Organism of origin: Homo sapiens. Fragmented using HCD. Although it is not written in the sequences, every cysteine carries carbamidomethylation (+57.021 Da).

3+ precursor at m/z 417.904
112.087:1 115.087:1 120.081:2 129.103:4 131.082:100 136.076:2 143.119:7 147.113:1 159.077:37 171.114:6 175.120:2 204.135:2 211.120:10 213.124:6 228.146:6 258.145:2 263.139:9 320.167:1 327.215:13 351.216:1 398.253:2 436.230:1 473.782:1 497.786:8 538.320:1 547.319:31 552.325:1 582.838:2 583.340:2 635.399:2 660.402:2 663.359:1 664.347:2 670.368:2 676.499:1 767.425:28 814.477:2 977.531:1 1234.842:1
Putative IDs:
* SAVARPPRPGPF (prob. 0.99)
Chemical formula: C57H90N18O14
Source protein: E3 ubiquitin-protein ligase RNF43 (RNF43, Q68DV7)
Order taken from the database: A4-R5, P7-G10, P11-F12
Peaks accounted for:
112.09  immonium R-NH3
120.08  immonium F
131.08  a2+
143.12  internal-AV-CO
159.08  b2+
171.11  internal-AV
228.15  internal-AR
258.15  b3+
263.14  y2+
327.22  internal-VAR
351.22  internal-RPP
398.25  internal-AVAR
497.79  y9++
547.32  y10++
582.84  y11++
583.34  y11++ isotope
670.37  y6+
767.43  y7+
977.53  y9-NH3+